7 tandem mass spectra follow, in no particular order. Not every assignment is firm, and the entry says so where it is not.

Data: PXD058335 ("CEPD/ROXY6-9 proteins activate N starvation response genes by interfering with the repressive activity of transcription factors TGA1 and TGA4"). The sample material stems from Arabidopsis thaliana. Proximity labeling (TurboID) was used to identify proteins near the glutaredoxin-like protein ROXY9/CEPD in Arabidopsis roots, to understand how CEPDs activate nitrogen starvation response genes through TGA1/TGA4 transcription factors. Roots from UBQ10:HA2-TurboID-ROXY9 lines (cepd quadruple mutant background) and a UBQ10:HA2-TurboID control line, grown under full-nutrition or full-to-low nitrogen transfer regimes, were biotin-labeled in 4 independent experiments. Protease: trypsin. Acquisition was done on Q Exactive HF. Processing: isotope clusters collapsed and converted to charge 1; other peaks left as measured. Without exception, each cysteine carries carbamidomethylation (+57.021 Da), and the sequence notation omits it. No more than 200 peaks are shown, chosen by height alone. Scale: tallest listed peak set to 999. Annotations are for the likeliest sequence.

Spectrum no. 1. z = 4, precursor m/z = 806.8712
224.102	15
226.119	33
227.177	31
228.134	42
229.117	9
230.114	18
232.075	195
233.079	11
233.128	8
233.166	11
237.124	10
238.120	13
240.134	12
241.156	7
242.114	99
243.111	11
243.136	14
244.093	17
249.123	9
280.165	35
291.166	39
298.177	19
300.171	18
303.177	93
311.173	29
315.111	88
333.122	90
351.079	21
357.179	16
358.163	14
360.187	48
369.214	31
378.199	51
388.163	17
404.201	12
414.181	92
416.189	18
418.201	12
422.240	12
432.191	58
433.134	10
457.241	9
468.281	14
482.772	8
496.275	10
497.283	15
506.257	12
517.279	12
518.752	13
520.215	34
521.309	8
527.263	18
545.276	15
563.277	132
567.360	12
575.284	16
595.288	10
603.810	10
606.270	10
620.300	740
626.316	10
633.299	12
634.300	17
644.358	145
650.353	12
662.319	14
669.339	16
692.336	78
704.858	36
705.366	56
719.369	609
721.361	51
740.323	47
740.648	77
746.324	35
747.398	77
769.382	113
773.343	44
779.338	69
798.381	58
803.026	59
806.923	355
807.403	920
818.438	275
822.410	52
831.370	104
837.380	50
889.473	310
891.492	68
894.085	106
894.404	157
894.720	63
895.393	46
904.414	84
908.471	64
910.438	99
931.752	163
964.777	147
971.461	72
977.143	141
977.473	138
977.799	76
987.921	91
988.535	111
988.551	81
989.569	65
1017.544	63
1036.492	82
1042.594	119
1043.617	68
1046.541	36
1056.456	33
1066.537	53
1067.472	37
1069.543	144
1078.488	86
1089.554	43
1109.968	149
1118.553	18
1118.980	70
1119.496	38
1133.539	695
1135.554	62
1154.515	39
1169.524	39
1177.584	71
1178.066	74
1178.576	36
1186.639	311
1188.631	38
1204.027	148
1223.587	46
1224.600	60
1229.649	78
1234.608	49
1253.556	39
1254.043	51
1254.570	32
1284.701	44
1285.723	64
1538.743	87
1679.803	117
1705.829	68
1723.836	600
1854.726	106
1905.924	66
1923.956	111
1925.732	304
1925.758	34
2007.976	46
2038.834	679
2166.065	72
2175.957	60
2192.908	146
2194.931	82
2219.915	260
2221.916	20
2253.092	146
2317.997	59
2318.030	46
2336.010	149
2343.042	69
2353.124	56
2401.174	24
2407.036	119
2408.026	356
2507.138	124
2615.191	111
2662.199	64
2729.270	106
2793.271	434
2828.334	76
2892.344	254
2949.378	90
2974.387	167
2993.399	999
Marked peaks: b2 = 232.075 | b2 13C = 233.079 | int. GGQ = 243.111 | int. GGE = 244.093 | int. PTV-H2O = 280.165 | y3 = 291.166 | int. PTV = 298.177 | int. LW = 300.171 | b3-H2O = 315.111 | b3 = 333.122 | y8 2+ = 360.187 | int. PTVA = 369.214 | y4 = 378.199 | b4-H2O = 414.181 | b4 = 432.191 | int. PTVAV = 468.281 | y5 = 506.257 | a5 = 517.279 | b5-H2O = 527.263 | b5 = 545.276 | y6 = 563.277 | y7 = 620.300 | y8 = 719.369 | y16 2+ = 769.382 | y9 = 818.438 | y10 = 889.473 | y27 3+ = 894.085 | y18-NH3 2+ = 910.438 | y28 3+ = 931.752 | y29 3+ = 964.777 | y11 = 988.535 | b21-H2O 2+ = 1109.968 | b21 2+ = 1118.980 | y13 = 1186.639 | b23 2+ = 1204.027 | b24 2+ = 1253.556 | y17-H2O = 1705.829 | y17 = 1723.836 | b17 = 1854.726 | y19-H2O = 1905.924 | y19 = 1923.956 | b18 = 1925.732 | b19 = 2038.834 | b22-H2O = 2317.997 | b22 = 2336.010 | b23-CH4SO = 2343.042 | b23 = 2407.036 | b26 = 2662.199 | y28-CH4SO = 2729.270 | y28 = 2793.271 | y29 = 2892.344 | y30 = 2993.399
Candidates:
  ACTVLGDHGGEGM(ox)SLWEALPTVAVVGGQSSGK with a calcium ion in place of two protons (+37.947 Da); the site is not settled	0.85
  other	0.15

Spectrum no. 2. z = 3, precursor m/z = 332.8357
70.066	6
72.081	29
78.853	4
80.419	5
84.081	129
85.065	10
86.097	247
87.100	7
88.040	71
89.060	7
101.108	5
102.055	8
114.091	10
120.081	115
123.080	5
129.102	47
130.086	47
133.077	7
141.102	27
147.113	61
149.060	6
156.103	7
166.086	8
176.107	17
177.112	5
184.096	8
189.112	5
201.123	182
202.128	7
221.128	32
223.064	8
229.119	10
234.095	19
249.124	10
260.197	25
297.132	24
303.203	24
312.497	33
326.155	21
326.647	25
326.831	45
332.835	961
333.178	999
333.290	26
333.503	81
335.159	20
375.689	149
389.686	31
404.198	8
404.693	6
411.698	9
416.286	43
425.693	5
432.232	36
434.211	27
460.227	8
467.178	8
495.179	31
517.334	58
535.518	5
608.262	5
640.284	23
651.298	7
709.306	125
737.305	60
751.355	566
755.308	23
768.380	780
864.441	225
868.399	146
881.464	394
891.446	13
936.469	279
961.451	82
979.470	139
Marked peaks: imm. V = 72.081 | imm. K-NH3 = 84.081 | imm. L/I = 86.097 | imm. L/I 13C = 87.100 | a1 = 88.040 | imm. K = 101.108 | imm. E = 102.055 | y1-H2O = 129.102 | y1-NH3 = 130.086 | y1 = 147.113 | a2 = 201.123 | a2 13C = 202.128 | b2 = 229.119 | y2 = 260.197 | y5-H2O 2+ = 326.155 | y5-NH3 2+ = 326.647 | p-H2O 3+ = 326.831 | p 3+ = 332.835 | y5 2+ = 335.159 | y6-H2O 2+ = 375.689 | y7-H2O 2+ = 432.232 | a4 = 467.178 | b4 = 495.179 | b5 = 608.262 | y5-H2O = 651.298 | a6 = 709.306 | b6 = 737.305 | y6-NH3 = 751.355 | y6 = 768.380 | y7-NH3 = 864.441 | y7 = 881.464
Candidates:
  DIVELELK with a calcium ion in place of two protons (+37.947 Da) (unlocalised)	0.90

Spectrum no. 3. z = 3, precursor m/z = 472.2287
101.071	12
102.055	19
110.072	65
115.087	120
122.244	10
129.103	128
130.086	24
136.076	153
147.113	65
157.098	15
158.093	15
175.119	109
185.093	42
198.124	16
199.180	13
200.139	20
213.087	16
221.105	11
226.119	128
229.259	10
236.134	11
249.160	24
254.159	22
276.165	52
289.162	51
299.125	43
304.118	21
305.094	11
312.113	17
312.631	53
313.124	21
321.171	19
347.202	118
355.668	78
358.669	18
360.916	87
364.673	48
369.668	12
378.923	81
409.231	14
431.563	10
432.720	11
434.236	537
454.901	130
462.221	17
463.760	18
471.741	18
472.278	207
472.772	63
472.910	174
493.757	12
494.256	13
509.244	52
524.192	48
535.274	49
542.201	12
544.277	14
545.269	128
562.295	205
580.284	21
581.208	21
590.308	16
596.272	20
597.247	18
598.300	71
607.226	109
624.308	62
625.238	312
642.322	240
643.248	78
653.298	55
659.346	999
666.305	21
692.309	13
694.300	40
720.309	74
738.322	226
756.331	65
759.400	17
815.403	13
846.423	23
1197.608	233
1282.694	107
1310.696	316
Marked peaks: imm. Q = 101.071 | imm. H = 110.072 | y1-NH3 = 158.093 | y1 = 175.119 | int. PQ-CO = 198.124 | int. PQ = 226.119 | y2 = 276.165 | b5-H2O 2+ = 313.124 | y6-H2O 2+ = 321.171 | y3 = 347.202 | b6-H2O 2+ = 369.668 | y4 = 434.236 | b4-H2O = 524.192 | b4 = 542.201 | y5-H2O = 544.277 | y5-NH3 = 545.269 | y5 = 562.295 | b5-H2O = 625.238 | y6-NH3 = 642.322 | b5 = 643.248 | y6 = 659.346 | b6-H2O = 738.322 | b6 = 756.331
Candidates:
  E(me)TCHTLPQSATR	0.75
  other	0.25

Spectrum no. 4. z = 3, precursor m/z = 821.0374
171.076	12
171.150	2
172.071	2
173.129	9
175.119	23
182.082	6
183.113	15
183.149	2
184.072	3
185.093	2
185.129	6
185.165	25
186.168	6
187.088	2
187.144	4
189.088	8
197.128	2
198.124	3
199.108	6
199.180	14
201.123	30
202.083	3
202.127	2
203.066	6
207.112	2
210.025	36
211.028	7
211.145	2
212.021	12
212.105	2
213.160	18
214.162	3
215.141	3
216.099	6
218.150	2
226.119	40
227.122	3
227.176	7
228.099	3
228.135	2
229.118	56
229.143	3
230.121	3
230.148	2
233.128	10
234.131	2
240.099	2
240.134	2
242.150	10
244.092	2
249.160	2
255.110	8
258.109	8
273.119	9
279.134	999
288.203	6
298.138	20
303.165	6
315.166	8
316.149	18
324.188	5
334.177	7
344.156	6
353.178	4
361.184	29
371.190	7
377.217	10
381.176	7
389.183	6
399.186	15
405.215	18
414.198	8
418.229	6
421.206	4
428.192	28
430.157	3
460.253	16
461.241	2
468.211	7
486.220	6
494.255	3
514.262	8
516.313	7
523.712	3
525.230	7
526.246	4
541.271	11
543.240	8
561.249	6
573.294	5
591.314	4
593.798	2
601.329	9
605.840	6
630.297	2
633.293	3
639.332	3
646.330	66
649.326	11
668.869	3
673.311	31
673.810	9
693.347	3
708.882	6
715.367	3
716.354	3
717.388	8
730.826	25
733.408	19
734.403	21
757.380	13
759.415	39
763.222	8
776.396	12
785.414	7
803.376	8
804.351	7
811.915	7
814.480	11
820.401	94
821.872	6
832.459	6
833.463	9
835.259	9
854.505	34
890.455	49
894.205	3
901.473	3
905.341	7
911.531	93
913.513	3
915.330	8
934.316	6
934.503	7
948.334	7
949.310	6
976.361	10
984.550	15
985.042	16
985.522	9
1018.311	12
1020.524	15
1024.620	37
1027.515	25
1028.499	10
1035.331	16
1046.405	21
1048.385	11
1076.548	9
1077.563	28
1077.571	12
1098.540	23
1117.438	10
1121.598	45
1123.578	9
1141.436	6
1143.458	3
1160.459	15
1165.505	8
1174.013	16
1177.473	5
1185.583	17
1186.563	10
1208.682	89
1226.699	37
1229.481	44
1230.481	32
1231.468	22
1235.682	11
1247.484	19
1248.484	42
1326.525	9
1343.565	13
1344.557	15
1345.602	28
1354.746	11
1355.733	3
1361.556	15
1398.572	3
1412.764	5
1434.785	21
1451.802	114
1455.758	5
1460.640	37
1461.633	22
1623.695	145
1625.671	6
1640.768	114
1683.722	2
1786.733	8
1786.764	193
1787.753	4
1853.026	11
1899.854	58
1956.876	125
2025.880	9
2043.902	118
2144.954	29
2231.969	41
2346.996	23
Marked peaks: y1 = 175.119 | a2 = 201.123 | a2 13C = 202.127 | b2 = 229.118 | b2 13C = 230.121 | b3-H2O = 298.138 | b3 = 316.149 | int. GLY = 334.177 | y3-NH3 = 344.156 | y3 = 361.184 | b4-H2O = 399.186 | int. SGLY = 421.206 | y4 = 460.253 | b5-H2O = 486.220 | y8 2+ = 514.262 | y9-NH3 2+ = 541.271 | b6-H2O = 543.240 | b6 = 561.249 | y5 = 646.330 | y11 2+ = 673.311 | y11 2+ 13C = 673.810 | y12 2+ = 730.826 | y6 = 759.415 | y7 = 890.455 | y8 = 1027.515 | y20-NH3 2+ = 1165.505 | y20 2+ = 1174.013 | y10 = 1185.583 | y11 = 1345.602 | y12 = 1460.640 | y12 13C = 1461.633 | y13 = 1623.695 | y14 = 1786.764 | y14 13C = 1787.753 | y15 = 1899.854 | y16 = 1956.876 | y17-H2O = 2025.880 | y17 = 2043.902 | y18 = 2144.954 | y19 = 2231.969 | y20 = 2346.996
Candidates:
  LDSTSGLYYDCSAHMIWVGER with an M+1 precursor	0.99

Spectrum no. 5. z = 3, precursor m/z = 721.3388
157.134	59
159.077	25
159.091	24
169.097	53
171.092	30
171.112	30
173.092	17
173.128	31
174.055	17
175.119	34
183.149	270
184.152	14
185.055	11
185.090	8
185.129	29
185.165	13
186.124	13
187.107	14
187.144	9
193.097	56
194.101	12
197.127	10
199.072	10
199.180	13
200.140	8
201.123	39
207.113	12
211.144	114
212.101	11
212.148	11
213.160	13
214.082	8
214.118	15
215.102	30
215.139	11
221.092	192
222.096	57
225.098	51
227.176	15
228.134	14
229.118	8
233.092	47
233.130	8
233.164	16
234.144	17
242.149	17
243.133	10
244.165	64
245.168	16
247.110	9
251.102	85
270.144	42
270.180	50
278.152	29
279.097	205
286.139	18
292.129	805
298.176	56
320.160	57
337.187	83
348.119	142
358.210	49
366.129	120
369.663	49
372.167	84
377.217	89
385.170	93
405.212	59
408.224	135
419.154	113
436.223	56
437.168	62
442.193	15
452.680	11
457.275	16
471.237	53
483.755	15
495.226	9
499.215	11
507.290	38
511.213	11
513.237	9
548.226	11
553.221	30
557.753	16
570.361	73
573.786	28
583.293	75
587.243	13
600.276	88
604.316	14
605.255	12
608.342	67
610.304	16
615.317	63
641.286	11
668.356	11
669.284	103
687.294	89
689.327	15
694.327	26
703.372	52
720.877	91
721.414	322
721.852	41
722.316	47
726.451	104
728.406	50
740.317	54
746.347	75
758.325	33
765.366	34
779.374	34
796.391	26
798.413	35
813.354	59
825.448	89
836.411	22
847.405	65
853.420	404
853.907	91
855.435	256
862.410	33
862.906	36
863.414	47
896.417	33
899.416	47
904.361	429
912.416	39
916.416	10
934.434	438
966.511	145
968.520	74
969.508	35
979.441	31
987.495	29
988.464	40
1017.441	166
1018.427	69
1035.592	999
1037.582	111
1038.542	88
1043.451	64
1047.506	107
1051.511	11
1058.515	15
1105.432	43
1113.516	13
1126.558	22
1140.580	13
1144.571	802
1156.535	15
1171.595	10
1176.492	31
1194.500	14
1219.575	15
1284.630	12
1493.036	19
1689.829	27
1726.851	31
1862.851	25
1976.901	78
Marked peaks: b2 = 225.098 | y2 = 278.152 | int. PIS = 298.176 | b3 = 372.167 | y4 = 436.223 | b8 2+ = 452.680 | b4 = 471.237 | int. STYF = 499.215 | b10 2+ = 557.753 | y5 = 583.293 | b5 = 600.276 | y6 = 746.347 | y7 = 847.405 | b15 2+ = 863.414 | b8 = 904.361 | y8-H2O = 916.416 | y8 = 934.434 | b9 = 1017.441 | y9 = 1047.506 | y10-H2O = 1126.558 | y10 = 1144.571
Candidates:
  SHFVESCGLPISTYFSAMK with an M+1 precursor	0.99

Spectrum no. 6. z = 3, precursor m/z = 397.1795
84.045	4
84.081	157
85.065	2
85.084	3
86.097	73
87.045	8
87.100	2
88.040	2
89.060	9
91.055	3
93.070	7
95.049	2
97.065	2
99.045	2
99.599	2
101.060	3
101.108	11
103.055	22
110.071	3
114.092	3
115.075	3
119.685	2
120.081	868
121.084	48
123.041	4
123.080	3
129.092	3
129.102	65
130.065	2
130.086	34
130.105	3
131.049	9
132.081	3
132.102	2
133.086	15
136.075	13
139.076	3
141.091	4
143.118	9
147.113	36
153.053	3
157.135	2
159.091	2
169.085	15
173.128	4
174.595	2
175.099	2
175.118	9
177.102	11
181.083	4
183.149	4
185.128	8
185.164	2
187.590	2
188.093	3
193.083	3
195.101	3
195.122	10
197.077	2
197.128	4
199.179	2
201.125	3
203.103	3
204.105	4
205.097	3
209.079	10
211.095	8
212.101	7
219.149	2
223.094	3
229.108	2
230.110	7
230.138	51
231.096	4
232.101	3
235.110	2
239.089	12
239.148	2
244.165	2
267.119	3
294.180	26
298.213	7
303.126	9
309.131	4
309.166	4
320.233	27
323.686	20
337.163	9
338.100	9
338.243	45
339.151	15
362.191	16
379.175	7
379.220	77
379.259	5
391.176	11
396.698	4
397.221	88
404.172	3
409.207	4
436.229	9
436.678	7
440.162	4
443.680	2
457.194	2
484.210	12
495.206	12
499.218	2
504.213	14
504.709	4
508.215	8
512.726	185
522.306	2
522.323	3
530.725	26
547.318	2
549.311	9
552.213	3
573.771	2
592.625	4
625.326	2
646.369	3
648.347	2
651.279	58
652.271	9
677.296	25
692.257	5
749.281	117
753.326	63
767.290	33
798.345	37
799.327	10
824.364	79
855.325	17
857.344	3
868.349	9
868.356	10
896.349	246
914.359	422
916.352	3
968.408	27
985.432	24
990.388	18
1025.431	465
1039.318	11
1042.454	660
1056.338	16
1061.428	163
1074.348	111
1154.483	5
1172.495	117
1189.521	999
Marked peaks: imm. K-NH3 = 84.081 | imm. K-NH3 13C = 85.084 | imm. L/I = 86.097 | imm. L/I 13C = 87.100 | imm. K = 101.108 | imm. F = 120.081 | imm. F 13C = 121.084 | y1-H2O = 129.102 | y1-NH3 = 130.086 | y1-H2O 13C = 130.105 | imm. Y = 136.075 | y1 = 147.113 | a2 = 177.102 | b2 = 205.097 | y2 = 294.180 | p-H2O 3+ = 391.176 | y6 2+ = 436.678 | y7-H2O 2+ = 484.210 | y8-H2O 2+ = 512.726 | y5-NH3 = 692.257 | y6-NH3 = 855.325 | a7 = 868.356 | b7 = 896.349 | y7-NH3 = 968.408 | y7 = 985.432 | y8-NH3 = 1025.431 | y8 = 1042.454 | p = 1189.521
Candidates:
  FGLYYVDFK + a calcium ion in place of two protons (+37.947 Da) (site open)	0.80
  other	0.20

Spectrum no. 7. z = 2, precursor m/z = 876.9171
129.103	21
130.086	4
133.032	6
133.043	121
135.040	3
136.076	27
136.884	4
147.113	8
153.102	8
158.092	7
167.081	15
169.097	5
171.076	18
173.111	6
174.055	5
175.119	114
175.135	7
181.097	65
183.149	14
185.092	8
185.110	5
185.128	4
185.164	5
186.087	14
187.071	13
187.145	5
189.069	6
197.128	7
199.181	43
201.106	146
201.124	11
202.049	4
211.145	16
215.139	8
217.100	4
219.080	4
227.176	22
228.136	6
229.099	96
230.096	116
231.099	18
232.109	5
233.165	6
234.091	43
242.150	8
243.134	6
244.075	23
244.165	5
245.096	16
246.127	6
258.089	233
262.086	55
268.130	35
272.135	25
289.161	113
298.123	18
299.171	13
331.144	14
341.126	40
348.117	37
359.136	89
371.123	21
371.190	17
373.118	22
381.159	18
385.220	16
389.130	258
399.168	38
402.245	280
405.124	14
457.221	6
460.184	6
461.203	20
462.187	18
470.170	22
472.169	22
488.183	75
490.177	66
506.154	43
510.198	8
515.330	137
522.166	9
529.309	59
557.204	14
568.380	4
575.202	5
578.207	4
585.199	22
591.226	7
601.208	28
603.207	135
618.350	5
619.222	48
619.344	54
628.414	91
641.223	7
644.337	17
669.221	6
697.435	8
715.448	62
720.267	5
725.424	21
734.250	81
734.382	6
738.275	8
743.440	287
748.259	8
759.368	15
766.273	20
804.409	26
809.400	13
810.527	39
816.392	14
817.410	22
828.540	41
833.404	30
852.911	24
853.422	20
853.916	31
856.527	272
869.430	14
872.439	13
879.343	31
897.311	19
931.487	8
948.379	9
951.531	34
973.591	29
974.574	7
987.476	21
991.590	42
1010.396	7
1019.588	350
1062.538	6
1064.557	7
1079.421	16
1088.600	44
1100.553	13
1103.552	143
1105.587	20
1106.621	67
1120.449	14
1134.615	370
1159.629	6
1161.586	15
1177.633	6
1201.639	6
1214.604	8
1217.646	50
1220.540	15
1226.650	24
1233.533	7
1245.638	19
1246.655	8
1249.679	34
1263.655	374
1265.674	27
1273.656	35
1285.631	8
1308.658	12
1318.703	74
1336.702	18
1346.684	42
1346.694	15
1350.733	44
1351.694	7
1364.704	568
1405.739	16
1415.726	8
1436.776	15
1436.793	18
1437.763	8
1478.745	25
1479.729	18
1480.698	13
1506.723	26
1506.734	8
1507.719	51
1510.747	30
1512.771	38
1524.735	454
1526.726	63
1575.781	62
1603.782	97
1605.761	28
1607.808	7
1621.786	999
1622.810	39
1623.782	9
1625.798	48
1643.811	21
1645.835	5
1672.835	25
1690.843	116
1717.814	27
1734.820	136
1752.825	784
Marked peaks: imm. C(cam) = 133.043 | imm. Y = 136.076 | y1-NH3 = 158.092 | y1 = 175.119 | int. LI-CO = 199.181 | a2 = 201.106 | int. LI = 227.176 | int. LN = 228.136 | b2 = 229.099 | int. PC-CO = 230.096 | int. TE = 231.099 | int. CT-CO = 234.091 | int. CT-H2O = 244.075 | int. PC = 258.089 | int. CT = 262.086 | y2-NH3 = 272.135 | y2 = 289.161 | int. PCT-H2O = 341.126 | int. PCT = 359.136 | b3-H2O = 371.123 | y3-NH3 = 385.220 | b3 = 389.130 | y3 = 402.245 | a4 = 462.187 | b4-H2O = 472.169 | int. PCTE = 488.183 | b4 = 490.177 | int. CTED = 506.154 | y4 = 515.330 | a5 = 591.226 | b5-H2O = 601.208 | int. PCTED = 603.207 | b5 = 619.222 | y5 = 628.414 | y6-H2O = 725.424 | b6 = 734.250 | y6 = 743.440 | int. PCTEDY = 766.273 | y7 = 856.527 | b7 = 897.311 | b8 = 1010.396 | y8 = 1019.588 | y9 = 1134.615 | y10-H2O = 1245.638 | y10 = 1263.655 | y11-H2O = 1346.684 | y11 = 1364.704 | y12-H2O = 1506.723 | y12-NH3 = 1507.719 | y12 = 1524.735 | y13-H2O = 1603.782 | y13 = 1621.786 | p = 1752.825
Candidates:
  MPCTEDYLS(fo)LILNR	0.90